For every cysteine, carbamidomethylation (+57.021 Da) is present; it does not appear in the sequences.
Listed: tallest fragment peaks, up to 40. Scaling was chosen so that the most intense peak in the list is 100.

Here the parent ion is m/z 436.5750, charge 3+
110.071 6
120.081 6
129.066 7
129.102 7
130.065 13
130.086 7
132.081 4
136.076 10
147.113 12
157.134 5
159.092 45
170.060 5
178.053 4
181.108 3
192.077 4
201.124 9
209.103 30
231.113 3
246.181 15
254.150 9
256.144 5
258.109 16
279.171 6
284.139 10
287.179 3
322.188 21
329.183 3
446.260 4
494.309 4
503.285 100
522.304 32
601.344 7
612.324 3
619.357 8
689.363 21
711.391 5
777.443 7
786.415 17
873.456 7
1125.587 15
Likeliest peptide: AHILSPWGAEVK (confidence 99%)
Modifications: none | Cleavages seen: 9 of 11 | Protein match: Poly [ADP-ribose] polymerase 1 (PARP1, P09874) | Residues: 475-486 | Neutral mass: 1306.703 Da | Peptide ends: one end was not made by the enzyme | Residues whose order the peaks leave open: A1-H2, A9-E10
Peak labels: y5+ = 503.285 | imm(W) = 159.092 | b5+ = 522.304 | b2+ = 209.103 | y6+ = 689.363 | b3+ = 322.188 | y7+ = 786.415 | internal GAE = 258.109 | y2+ = 246.181 | y1+ = 147.113 | internal PW = 284.139 | internal LS = 201.124 | b6+ = 619.357 | y8+ = 873.456 | y1-H2O+ = 129.102 | y1-NH3+ = 130.086 | b6-H2O+ = 601.344 | internal GA = 129.066 | imm(H) = 110.071 | internal PW-CO = 256.144 | y4+ = 446.260 | a5+ = 494.309 | a2+ = 181.108

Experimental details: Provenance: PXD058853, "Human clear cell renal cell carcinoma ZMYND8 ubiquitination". Sample from Homo sapiens. Sample conditions: strain: HEK293T; material: cell lysate immunoprecipitate; genotype: overexpression of tagged ZMYND8, ubiquitin and SPOP. The protein sample was treated with trypsin for digestion. Measured on LTQ Orbitrap Elite. Where isotope peaks gave a fragment's charge, it was converted to its singly charged m/z.